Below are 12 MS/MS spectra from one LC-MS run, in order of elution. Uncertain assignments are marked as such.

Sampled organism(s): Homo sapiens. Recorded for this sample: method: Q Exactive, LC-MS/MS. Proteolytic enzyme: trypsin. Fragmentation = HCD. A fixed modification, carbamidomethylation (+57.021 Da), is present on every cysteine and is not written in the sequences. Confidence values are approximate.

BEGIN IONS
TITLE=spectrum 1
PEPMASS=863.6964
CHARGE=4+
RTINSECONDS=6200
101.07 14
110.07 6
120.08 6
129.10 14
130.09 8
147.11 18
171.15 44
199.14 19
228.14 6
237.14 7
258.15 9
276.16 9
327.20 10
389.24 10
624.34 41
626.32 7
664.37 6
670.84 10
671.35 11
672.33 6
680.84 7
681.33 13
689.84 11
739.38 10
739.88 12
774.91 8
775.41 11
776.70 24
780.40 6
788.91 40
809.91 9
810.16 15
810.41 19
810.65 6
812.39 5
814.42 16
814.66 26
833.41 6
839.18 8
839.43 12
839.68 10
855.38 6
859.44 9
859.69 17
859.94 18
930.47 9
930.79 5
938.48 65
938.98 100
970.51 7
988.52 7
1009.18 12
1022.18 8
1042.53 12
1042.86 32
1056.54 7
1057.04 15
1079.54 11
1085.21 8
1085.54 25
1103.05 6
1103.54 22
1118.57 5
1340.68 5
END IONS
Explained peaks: 147.11 [y1 +K], 276.16 [y2 +E], 389.24 [y3 +L], 664.37 [y5 +FQ], 624.34 [y10++], 833.41 [y14++], 938.48 [y16++ +PI], 1056.54 [y18++ +HV], 970.51 [y25+++], 1042.53 [y27+++ +TD], 1085.21 [y28+++ +Q], 199.14 [b2 +VV], 327.20 [b3 +Q], 672.33 [b6 +TDE], 1340.68 [b12], 670.84 [b12++], 739.38 [b13++ +H], 788.91 [b14++ +V], 1103.05 [b20++], 129.10 [y1-H2O], 130.09 [y1-NH3], 258.15 [y2-H2O], 780.40 [b14-NH3++], 171.15 [a2], 859.44 [precursor-NH3++++], 228.14 [int VQ], 237.14 [int HV], 101.07 [immonium Q], 110.07 [immonium H], 120.08 [immonium F], 671.35 [b12++ isotope], 739.88 [b13++ isotope], 859.69 [precursor-NH3++++ isotope], 859.94 [precursor-NH3++++ 2nd isotope], 938.98 [y16++ isotope], 1042.86 [y27+++ isotope], 1057.04 [y18++ isotope]
Proposed peptide: VVQTDETARKPDHVPISSEDERNAIFQLEK (90%)
Mods: none; Formula: C148H239N43O52; Precursor mass error: +5.4 ppm; From protein: Ubiquitin-like modifier-activating enzyme 6 (UBA6, A0AVT1); Residues: 801-830

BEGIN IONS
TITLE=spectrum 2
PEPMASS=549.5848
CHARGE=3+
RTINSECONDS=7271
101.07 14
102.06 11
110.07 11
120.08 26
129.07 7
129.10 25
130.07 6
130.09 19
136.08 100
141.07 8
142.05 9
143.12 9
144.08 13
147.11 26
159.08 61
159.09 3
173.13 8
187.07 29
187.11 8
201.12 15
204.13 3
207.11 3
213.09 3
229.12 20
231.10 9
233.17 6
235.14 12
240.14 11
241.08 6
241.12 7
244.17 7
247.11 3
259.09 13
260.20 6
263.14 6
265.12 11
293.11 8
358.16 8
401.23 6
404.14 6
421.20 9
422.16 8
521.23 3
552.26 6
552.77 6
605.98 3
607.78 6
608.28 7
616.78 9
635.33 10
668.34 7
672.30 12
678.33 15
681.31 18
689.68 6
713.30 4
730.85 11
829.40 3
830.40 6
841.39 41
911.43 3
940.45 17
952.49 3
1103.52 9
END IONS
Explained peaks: 147.11 [y1 +K], 678.33 [y5], 841.39 [y6 +Y], 421.20 [y6++], 940.45 [y7 +V], 1103.52 [y8 +Y], 552.26 [y8++], 616.78 [y9++ +E], 681.31 [y10++ +E], 730.85 [y11++ +V], 187.07 [b2 +N(+0.98)A], 129.10 [y1-H2O], 130.09 [y1-NH3], 607.78 [y9-H2O++], 672.30 [y10-H2O++], 159.08 [a2], 201.12 [int VE-CO], 229.12 [int VE], 231.10 [int EE-CO], 235.14 [int YV-CO], 241.08 [int EE-H2O], 259.09 [int EE], 263.14 [int YV], 265.12 [int EY-CO], 293.11 [int EY], 358.16 [int VEE], 404.14 [int EEY-H2O], 422.16 [int EEY], 521.23 [int VEEY], 102.06 [immonium E], 136.08 [immonium Y], 552.77 [y8++ isotope], 608.28 [y9-H2O++ isotope]
Proposed peptide: N(+0.98)AVEEYVYEMRDK (99%)
Mods: deamidation on N1; Formula: C71H107N17O26S; Precursor mass error: +1.9 ppm; From protein: Heat shock 70 kDa protein 4 (HSPA4, P34932); Residues: 619-631

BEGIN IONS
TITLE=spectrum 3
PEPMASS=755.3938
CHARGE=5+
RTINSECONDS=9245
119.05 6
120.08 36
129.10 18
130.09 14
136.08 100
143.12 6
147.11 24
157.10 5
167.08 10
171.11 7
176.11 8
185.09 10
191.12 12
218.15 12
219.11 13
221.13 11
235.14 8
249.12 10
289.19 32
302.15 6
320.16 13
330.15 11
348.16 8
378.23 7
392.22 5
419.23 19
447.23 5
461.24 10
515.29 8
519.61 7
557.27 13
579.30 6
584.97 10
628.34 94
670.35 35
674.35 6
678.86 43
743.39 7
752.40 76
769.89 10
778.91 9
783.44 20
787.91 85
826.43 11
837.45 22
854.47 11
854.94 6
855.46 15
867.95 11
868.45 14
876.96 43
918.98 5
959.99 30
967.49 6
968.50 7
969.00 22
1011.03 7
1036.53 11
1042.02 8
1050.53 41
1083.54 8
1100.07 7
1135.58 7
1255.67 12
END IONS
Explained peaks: 147.11 [y1 +K], 218.15 [y2 +A], 289.19 [y3 +A], 461.24 [y5 +GD], 515.29 [y10++], 1255.67 [y12 +PE], 628.34 [y12++], 419.23 [y12+++], 678.86 [y13++ +T], 752.40 [y14++ +F], 787.91 [y15++ +A], 837.45 [y16++ +V], 918.98 [y17++ +Y], 1011.03 [y19++ +PS], 674.35 [y19+++], 557.27 [b5], 670.35 [b6 +I], 783.44 [b7 +I], 392.22 [b7++], 854.47 [b8 +A], 1083.54 [b10 +ND], 769.89 [b14++], 826.43 [b15++ +I], 876.96 [b16++ +T], 584.97 [b16+++], 969.00 [b18++ +PS], 1050.53 [b19++ +Y], 1100.07 [b20++ +V], 1135.58 [b21++ +A], 129.10 [y1-H2O], 130.09 [y1-NH3], 743.39 [y14-H2O++], 778.91 [y15-H2O++], 867.95 [b16-H2O++], 868.45 [b16-NH3++], 959.99 [b18-H2O++], 1042.02 [b19-NH3++], 143.12 [int VA-CO], 157.10 [int PS-CO], 167.08 [int PS-H2O], 171.11 [int VA], 185.09 [int PS], 191.12 [int AF-CO], 219.11 [int AF], 221.13 [int FT-CO], 249.12 [int FT], 302.15 [int AFT-H2O], 320.16 [int AFT], 330.15 [int PSY-H2O], 348.16 [int PSY], 447.23 [int PSYV], 120.08 [immonium F], 136.08 [immonium Y]
Proposed peptide: N(+0.98)GRVEIIANDQGNRITPSYVAFTPEGERLIGDAAK (99%)
Mods: deamidation on N1; Formula: C163H262N48O55; Precursor mass error: +3.9 ppm; From protein: Endoplasmic reticulum chaperone BiP (HSPA5, P11021); Residues: 47-81

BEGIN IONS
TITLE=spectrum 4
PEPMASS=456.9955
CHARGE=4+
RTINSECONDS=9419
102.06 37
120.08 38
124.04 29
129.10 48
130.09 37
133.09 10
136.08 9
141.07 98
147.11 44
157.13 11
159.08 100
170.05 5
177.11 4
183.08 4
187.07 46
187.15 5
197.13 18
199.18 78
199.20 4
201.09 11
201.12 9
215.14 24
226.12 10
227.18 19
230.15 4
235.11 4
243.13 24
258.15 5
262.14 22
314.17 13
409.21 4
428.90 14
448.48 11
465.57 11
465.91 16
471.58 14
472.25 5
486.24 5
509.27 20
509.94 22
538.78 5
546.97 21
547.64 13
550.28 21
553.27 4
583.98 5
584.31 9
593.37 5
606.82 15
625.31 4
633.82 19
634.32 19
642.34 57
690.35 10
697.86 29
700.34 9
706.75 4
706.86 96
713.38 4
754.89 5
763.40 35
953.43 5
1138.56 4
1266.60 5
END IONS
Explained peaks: 147.11 [y1 +K], 262.14 [y2 +D], 409.21 [y3 +F], 553.27 [y5 +GS], 700.34 [y6 +F], 486.24 [y8++ +RD], 550.28 [y9++ +K], 606.82 [y10++ +I], 642.34 [y11++ +A], 706.86 [y12++ +E], 471.58 [y12+++], 763.40 [y13++ +L], 509.27 [y13+++], 546.97 [y14+++ +L], 187.07 [b2 +GE], 129.10 [y1-H2O], 130.09 [y1-NH3], 697.86 [y12-H2O++], 754.89 [y13-NH3++], 159.08 [a2], 183.08 [int EA-H2O], 199.18 [int LL-CO], 201.09 [int EA], 215.14 [int EL-CO], 227.18 [int LL], 235.11 [int SF], 243.13 [int EL], 314.17 [int LEA], 102.06 [immonium E], 120.08 [immonium F]
Proposed peptide: GELLEAIKRDFGSFDK (99%)
Mods: none; Formula: C82H129N21O26; Precursor mass error: +6.1 ppm; From protein: Superoxide dismutase [Mn], mitochondrial (SOD2, P04179); Residues: 115-130

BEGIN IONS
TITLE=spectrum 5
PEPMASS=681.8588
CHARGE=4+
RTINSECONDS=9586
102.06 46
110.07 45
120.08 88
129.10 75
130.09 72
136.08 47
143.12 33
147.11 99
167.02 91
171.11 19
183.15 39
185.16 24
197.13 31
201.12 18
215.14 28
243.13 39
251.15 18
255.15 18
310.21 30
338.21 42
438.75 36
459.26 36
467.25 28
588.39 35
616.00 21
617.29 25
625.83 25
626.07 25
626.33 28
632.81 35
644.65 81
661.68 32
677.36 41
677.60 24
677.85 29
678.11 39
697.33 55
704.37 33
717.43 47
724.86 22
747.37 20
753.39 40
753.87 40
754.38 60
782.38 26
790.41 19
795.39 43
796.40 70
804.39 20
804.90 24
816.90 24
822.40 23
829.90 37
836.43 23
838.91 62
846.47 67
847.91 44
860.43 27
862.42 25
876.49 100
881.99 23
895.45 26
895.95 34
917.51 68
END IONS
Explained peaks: 147.11 [y1 +K], 717.43 [y6], 846.47 [y7 +E], 917.51 [y8 +A], 459.26 [y8++], 616.00 [y16+++], 661.68 [y17+++ +H], 704.37 [y18+++ +Q], 753.39 [y19+++ +F], 796.40 [y20+++ +E], 625.83 [y21++++ +I], 338.21 [b3 +(-17.03)-QLI], 467.25 [b4 +E], 632.81 [b10++], 697.33 [b11++ +E], 753.87 [b12++ +L], 804.39 [b13++ +T], 847.91 [b14++ +S], 822.40 [b21+++], 129.10 [y1-H2O], 130.09 [y1-NH3], 836.43 [y15-H2O++], 862.42 [b7-NH3], 795.39 [b13-H2O++], 838.91 [b14-H2O++], 895.45 [b15-H2O++], 895.95 [b15-NH3++], 197.13 [a2], 310.21 [a3], 677.36 [precursor-H2O++++], 677.60 [precursor-NH3++++], 201.12 [int SL], 215.14 [int LT], 243.13 [int IE], 102.06 [immonium E], 110.07 [immonium H], 120.08 [immonium F], 626.07 [y21++++ isotope], 626.33 [y21++++ 2nd isotope], 677.85 [precursor-NH3++++ isotope], 678.11 [precursor-NH3++++ 2nd isotope], 754.38 [b12++ isotope], 804.90 [b13++ isotope]
Proposed peptide: (-17.03)-QLIEFQHRNDELTSLAEETRALK (99%)
Mods: cyclisation to pyroglutamate on the N-terminus; Formula: C118H190N34O40; Precursor mass error: +6.7 ppm; From protein: Protein Hook homolog 1 (HOOK1, Q9UJC3); Residues: 281-303

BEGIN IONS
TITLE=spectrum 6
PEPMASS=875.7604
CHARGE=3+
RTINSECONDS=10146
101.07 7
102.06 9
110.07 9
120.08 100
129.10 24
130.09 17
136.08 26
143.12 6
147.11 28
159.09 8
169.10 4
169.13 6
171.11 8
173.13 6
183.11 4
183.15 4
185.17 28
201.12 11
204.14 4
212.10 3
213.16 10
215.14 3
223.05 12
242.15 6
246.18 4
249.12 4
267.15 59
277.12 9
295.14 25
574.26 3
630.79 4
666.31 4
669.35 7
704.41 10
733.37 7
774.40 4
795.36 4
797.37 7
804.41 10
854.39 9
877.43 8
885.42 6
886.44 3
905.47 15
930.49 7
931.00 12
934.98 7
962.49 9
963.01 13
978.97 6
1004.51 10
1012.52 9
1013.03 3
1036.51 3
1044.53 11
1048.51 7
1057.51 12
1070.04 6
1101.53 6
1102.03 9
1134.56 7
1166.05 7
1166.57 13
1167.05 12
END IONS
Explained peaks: 147.11 [y1 +K], 246.18 [y2 +V], 733.37 [y6], 804.41 [y7 +A], 905.47 [y8 +T], 1004.51 [y9 +V], 877.43 [y15++], 962.49 [y17++ +GL], 1101.53 [y19++ +DY], 1166.05 [y20++ +E], 295.14 [b2 +FF], 129.10 [y1-H2O], 130.09 [y1-NH3], 930.49 [y17-CH4SO++], 854.39 [b7-H2O], 267.15 [a2], 143.12 [int GL-CO], 171.11 [int GL], 173.13 [int VT-CO], 183.11 [int VT-H2O], 185.17 [int IV-CO], 201.12 [int VT], 213.16 [int IV], 249.12 [int FE-CO], 277.12 [int FE], 101.07 [immonium Q], 102.06 [immonium E], 120.08 [immonium F], 136.08 [immonium Y], 1102.03 [y19++ isotope]
Proposed peptide: FFEDYGLFM(+15.99)REGIVTATEQEVK (90%)
Mods: oxidation on M9; Formula: C119H177N27O38S; Precursor mass error: +4.8 ppm; From protein: Heat shock protein 75 kDa, mitochondrial (TRAP1, Q12931); Residues: 440-461

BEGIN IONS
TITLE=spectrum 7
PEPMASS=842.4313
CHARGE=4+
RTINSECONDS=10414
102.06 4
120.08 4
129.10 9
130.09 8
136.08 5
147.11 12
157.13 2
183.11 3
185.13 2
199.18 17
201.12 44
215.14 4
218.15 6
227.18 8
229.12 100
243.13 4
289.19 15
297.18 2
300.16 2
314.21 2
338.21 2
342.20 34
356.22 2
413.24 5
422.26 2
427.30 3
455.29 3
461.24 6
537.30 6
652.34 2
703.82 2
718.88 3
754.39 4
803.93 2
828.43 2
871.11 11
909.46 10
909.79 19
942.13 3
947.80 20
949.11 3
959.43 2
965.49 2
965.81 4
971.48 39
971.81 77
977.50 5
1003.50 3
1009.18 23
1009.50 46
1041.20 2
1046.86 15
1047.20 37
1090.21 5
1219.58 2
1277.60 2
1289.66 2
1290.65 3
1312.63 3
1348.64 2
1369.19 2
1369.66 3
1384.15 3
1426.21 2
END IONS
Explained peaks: 147.11 [y1 +K], 218.15 [y2 +A], 289.19 [y3 +A], 461.24 [y5 +GD], 422.26 [y8++ +RLI], 537.30 [y10++ +TE], 1289.66 [y12 +TD], 718.88 [y13++ +F], 754.39 [y14++ +A], 803.93 [y15++ +V], 977.50 [y18++ +PSY], 828.43 [y23+++], 871.11 [y24+++ +Q], 909.46 [y25+++ +D], 229.12 [b2 +VE], 342.20 [b3 +I], 455.29 [b4 +I], 965.49 [b18++], 129.10 [y1-H2O], 130.09 [y1-NH3], 201.12 [a2], 314.21 [a3], 157.13 [int IA-CO], 185.13 [int IA], 199.18 [int II-CO], 215.14 [int EI-CO], 227.18 [int II], 243.13 [int EI], 300.16 [int TTP], 338.21 [int EII-H2O], 356.22 [int EII], 102.06 [immonium E], 120.08 [immonium F], 136.08 [immonium Y], 909.79 [y25+++ isotope]
Proposed peptide: VEIIANDQGNRTTPSYVAFTDTERLIGDAAK via the M+1 peak (25%) / VEIIAN(+0.98)DQGNRTTPSYVAFTDTERLIGDAAK (25%) / VEIIANDQGN(+0.98)RTTPSYVAFTDTERLIGDAAK (25%) / VEIIANDQ(+0.98)GNRTTPSYVAFTDTERLIGDAAK (15%)

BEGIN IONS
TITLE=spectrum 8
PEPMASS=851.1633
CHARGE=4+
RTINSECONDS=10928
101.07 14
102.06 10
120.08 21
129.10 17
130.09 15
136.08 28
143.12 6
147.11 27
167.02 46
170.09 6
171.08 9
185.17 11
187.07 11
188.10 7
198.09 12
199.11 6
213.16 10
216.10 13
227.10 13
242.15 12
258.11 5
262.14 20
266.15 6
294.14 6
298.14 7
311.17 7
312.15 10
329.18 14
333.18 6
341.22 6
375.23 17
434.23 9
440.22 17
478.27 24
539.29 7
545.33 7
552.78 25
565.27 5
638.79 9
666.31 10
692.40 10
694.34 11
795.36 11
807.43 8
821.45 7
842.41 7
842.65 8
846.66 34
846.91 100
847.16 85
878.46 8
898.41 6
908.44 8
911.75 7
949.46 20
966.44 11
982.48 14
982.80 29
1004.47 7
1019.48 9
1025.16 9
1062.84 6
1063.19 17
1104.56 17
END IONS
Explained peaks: 147.11 [y1 +K], 262.14 [y2 +D], 375.23 [y3 +L], 545.33 [y5 +GI], 692.40 [y6 +F], 821.45 [y7 +E], 911.75 [y23+++], 949.46 [y24+++ +I], 982.48 [y25+++ +V], 1025.16 [y26+++ +Q], 1062.84 [y27+++ +L], 216.10 [b2 +QS], 329.18 [b3 +L], 129.10 [y1-H2O], 130.09 [y1-NH3], 198.09 [b2-H2O], 311.17 [b3-H2O], 312.15 [b3-NH3], 440.22 [b4-NH3], 539.29 [b5-NH3], 1004.47 [b17-NH3++], 101.07 [a1], 188.10 [a2], 846.66 [precursor-H2O++++], 846.91 [precursor-NH3++++], 185.17 [int VI-CO], 213.16 [int VI], 242.15 [int LQ], 258.11 [int QE], 341.22 [int LQV], 102.06 [immonium E], 120.08 [immonium F], 136.08 [immonium Y], 847.16 [precursor-NH3++++ isotope], 982.80 [y25+++ isotope]
Proposed peptide: QSLQVIESAMERDRYMSPMEAQEFGILDK (90%)
Mods: none; Formula: C145H233N39O49S3; Precursor mass error: +4.1 ppm; From protein: ATP-dependent Clp protease proteolytic subunit, mitochondrial (CLPP, Q16740); Residues: 215-243

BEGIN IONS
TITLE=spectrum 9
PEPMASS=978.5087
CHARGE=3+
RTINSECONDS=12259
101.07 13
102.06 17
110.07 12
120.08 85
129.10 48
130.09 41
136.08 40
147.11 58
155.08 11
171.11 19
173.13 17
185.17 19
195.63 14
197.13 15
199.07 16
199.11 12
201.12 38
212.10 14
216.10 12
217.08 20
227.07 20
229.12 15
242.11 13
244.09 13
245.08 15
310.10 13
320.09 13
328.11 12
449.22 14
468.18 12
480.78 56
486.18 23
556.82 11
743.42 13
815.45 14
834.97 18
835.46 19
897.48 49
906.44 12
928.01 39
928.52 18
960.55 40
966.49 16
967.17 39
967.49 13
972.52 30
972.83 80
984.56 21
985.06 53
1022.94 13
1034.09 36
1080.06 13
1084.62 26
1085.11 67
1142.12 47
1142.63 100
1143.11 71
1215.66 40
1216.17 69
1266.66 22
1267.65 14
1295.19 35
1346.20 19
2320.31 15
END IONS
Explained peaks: 147.11 [y1 +K], 960.55 [y8], 480.78 [y8++], 834.97 [y15++], 928.01 [y16++ +W], 984.56 [y17++ +L], 1034.09 [y18++ +V], 1084.62 [y19++ +T], 1142.12 [y20++ +D], 1215.66 [y21++ +F], 245.08 [b2 +ED], 129.10 [y1-H2O], 130.09 [y1-NH3], 227.07 [b2-H2O], 328.11 [b3-H2O], 486.18 [b5-H2O], 102.06 [a1], 217.08 [a2], 972.52 [precursor-H2O+++], 972.83 [precursor-NH3+++], 120.08 [immonium F], 1216.17 [y21++ isotope]
Proposed peptide: EDTGTFDTVLWAIGRVPDTRSLNLEK (90%)
Mods: none; Formula: C129H205N35O43; Precursor mass error: +3.8 ppm; From protein: Thioredoxin reductase 2, mitochondrial (TXNRD2, Q9NNW7); Residues: 304-329

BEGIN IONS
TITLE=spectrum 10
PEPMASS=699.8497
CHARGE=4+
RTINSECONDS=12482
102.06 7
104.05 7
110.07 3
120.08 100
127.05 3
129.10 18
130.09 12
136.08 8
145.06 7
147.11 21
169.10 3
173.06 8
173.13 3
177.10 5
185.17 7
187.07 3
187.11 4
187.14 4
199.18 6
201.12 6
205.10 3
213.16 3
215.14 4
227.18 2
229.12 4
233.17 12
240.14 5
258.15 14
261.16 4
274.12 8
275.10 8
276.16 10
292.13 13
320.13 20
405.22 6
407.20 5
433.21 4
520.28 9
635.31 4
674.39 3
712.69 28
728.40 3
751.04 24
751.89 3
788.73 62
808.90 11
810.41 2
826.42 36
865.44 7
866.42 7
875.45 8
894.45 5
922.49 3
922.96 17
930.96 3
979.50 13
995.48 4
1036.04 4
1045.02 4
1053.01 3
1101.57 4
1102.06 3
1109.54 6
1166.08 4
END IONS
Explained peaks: 147.11 [y1 +K], 276.16 [y2 +E], 407.20 [y3 +M], 520.28 [y4 +L], 635.31 [y5 +D], 712.69 [y18+++], 751.04 [y19+++ +D], 788.73 [y20+++ +L], 826.42 [y21+++ +L], 875.45 [y22+++ +F], 894.45 [y23+++ +G], 173.06 [b2 +N(+0.98)G], 320.13 [b3 +F], 433.21 [b4 +L], 129.10 [y1-H2O], 130.09 [y1-NH3], 258.15 [y2-H2O], 145.06 [a2], 292.13 [a3], 405.22 [a4], 173.13 [int TV-CO], 177.10 [int GF-CO], 199.18 [int LL-CO], 201.12 [int TV], 205.10 [int GF], 227.18 [int LL], 229.12 [int LD], 233.17 [int FL-CO], 261.16 [int FL], 102.06 [immonium E], 104.05 [immonium M], 120.08 [immonium F]
Proposed peptide: N(+0.98)GFLLDGFPRTVRQAEMLDDLMEK (90%)
Mods: deamidation on N1; Formula: C122H194N32O39S2; Precursor mass error: +2.7 ppm; From protein: Adenylate kinase 2, mitochondrial (AK2, P54819); Residues: 94-117

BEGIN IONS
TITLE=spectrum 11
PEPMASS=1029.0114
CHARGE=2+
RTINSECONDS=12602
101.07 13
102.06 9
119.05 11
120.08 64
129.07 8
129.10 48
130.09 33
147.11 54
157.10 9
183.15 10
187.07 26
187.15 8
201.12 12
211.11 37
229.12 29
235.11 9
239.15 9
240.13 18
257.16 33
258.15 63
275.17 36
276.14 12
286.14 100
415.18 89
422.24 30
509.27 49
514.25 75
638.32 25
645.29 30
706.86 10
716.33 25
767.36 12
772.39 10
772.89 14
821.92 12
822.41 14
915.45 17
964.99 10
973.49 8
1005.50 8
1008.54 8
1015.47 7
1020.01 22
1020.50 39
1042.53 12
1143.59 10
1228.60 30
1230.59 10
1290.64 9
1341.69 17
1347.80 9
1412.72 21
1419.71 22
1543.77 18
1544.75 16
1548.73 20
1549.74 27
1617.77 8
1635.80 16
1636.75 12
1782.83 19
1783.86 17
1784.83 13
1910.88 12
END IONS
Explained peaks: 147.11 [y1 +K], 275.17 [y2 +Q], 422.24 [y3 +F], 509.27 [y4 +S], 638.32 [y5 +E], 767.36 [y6 +E], 1015.47 [y8 +TF], 1228.60 [y10 +GR], 1341.69 [y11 +I], 1412.72 [y12 +A], 706.86 [y12++], 1543.77 [y13 +M], 772.39 [y13++], 821.92 [y14++ +V], 229.12 [b2 +(+42.01)-SV], 286.14 [b3 +G], 415.18 [b4 +E], 514.25 [b5 +V], 645.29 [b6 +M], 716.33 [b7 +A], 1042.53 [b10 +IGR], 1143.59 [b11 +T], 1290.64 [b12 +F], 1419.71 [b13 +E], 1548.73 [b14 +E], 1635.80 [b15 +S], 1782.83 [b16 +F], 1910.88 [b17 +Q], 129.10 [y1-H2O], 130.09 [y1-NH3], 257.16 [y2-H2O], 211.11 [b2-H2O], 1617.77 [b15-H2O], 102.06 [a1], 201.12 [a2], 258.15 [a3], 1020.01 [precursor-H2O++], 1020.50 [precursor-NH3++], 157.10 [int VG], 187.07 [int GE], 235.11 [int SF], 276.14 [int FQ], 101.07 [immonium Q], 120.08 [immonium F], 772.89 [y13++ isotope], 1549.74 [b14 isotope]
Proposed peptide: (+42.01)-SVGEVMAIGRTFEESFQK (99%)
Mods: acetylation on the N-terminus; Formula: C90H141N23O30S; Precursor mass error: +7.1 ppm; From protein: Carbamoyl-phosphate synthase [ammonia], mitochondrial (CPS1, P31327); Residues: 794-811

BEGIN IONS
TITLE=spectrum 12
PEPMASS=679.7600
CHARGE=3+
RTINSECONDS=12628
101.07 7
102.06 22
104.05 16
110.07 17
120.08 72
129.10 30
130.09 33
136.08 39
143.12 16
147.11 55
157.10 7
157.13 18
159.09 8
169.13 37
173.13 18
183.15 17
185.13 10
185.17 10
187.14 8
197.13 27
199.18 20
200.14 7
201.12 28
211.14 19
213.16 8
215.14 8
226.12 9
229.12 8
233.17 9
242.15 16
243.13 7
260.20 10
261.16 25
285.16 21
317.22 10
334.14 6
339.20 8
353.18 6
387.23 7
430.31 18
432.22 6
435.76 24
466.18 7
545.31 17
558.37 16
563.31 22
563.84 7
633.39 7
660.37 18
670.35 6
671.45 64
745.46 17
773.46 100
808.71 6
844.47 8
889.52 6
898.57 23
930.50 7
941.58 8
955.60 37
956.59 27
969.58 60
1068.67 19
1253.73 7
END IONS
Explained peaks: 147.11 [y1 +K], 260.20 [y2 +I], 317.22 [y3 +G], 430.31 [y4 +I], 558.37 [y5 +Q], 671.45 [y6 +L], 898.57 [y8 +NI], 955.60 [y9 +G], 1068.67 [y10 +I], 211.14 [b2 +LP], 563.31 [b6], 660.37 [b7 +P], 773.46 [b8 +L], 969.58 [b10 +PV], 1253.73 [b13 +IGN], 129.10 [y1-H2O], 130.09 [y1-NH3], 545.31 [b6-H2O], 183.15 [a2], 169.13 [int PV-CO], 185.17 [int VI-CO], 197.13 [int PV], 213.16 [int VI], 242.15 [int LQ], 285.16 [int IGN], 353.18 [int PGPT], 101.07 [immonium Q]
Proposed peptide: LPPGPTPLPVIGNILQIGIK (95%)
Mods: none; Formula: C97H165N23O24; Precursor mass error: +9.0 ppm; From protein: Cytochrome P450 2C9 (CYP2C9, P11712); Residues: 29-48